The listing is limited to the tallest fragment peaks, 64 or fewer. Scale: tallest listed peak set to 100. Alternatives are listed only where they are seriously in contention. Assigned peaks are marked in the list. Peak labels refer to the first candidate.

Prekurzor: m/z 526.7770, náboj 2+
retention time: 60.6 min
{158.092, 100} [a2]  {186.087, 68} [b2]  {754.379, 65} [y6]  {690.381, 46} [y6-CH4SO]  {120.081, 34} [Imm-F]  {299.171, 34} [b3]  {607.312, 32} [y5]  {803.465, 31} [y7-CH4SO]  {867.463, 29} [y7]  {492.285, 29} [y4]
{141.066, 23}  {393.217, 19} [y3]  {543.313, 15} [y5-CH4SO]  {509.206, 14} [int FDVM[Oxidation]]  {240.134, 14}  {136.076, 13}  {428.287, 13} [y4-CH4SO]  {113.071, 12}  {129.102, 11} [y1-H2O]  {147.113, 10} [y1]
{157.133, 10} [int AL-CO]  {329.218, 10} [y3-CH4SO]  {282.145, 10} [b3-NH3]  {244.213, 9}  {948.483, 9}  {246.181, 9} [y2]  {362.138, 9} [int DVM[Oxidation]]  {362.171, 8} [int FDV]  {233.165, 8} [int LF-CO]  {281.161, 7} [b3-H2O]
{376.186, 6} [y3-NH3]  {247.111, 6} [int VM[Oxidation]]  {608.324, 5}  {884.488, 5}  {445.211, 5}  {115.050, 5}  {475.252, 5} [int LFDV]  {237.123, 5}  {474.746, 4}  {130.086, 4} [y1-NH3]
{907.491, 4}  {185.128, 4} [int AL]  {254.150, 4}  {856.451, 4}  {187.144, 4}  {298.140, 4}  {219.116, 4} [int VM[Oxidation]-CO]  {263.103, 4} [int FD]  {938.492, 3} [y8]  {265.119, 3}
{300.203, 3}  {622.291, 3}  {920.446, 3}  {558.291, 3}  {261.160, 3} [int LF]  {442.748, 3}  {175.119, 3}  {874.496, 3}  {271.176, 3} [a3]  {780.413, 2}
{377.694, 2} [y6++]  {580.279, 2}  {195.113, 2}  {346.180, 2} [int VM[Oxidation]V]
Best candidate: NALFDVM[Oxidation]VK (0.99)
Elemental formula: C47H77N11O14S
Precursor error: +2.1 ppm
Intensity explained: 81%
Backbone bonds with an ion: 8 of 8
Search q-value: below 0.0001
Protein match: Alpha-1,4 glucan phosphorylase (EHI_138380, C4M3I0)
Residues: 588-596
Taxon: Entamoeba histolytica
Neutral mass: 1051.539 Da

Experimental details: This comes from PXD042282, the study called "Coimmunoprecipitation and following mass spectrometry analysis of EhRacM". This one is from Entamoeba histolytica HM-1:IMSS. DSP crosslinking, anti-HA agarose immunoprecipitation, HA-peptide elution; SP3 cleanup, reduction/alkylation, on-bead trypsin digestion; nanoLC C18 reverse-phase, Orbitrap Fusion Lumos DDA with HCD; Mascot/Scaffold search. Conditions of this sample: strain: HM-1:IMSS; material: trophozoites; genotype: empty vector (pEhEx-HA mock); treatment: DSP crosslinking; medium: BIS medium; extract: anti-HA co-immunoprecipitation eluate. Peptides were generated by digestion with trypsin. The spectra were recorded on Orbitrap Fusion Lumos.